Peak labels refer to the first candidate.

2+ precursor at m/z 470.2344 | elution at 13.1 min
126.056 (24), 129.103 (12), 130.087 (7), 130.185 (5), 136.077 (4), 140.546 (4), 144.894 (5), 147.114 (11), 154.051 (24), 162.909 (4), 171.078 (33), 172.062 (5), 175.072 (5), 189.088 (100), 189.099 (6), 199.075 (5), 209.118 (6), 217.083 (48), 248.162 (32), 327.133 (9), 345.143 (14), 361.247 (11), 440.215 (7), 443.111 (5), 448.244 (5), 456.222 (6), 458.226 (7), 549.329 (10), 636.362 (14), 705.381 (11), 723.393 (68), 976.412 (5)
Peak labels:
147.11	y1
248.16	y2
361.25	y3
549.33	y5
636.36	y6
723.39	y7
217.08	b2
129.10	y1-H2O
130.09	y1-NH3
705.38	y7-H2O
199.08	b2-H2O
189.09	a2
175.07	int. SS
Proposed peptides:
1. SESSSTITK (99%)
Explained intensity: 65%
Bond coverage: 6 of 8
Neutral mass: 938.454 Da

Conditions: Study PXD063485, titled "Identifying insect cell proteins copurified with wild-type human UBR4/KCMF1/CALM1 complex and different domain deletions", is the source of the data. This sample is of Trichoplusia ni origin. Conditions of this sample: strain: High Five cells; material: purified recombinant human UBR4/KCMF1/CALM1 complex with copurified insect proteins; extract: HisTrap affinity and size-exclusion purification. Digestion of the proteins employed trypsin. The spectra come from Orbitrap Exploris 480, and fragmentation was by HCD.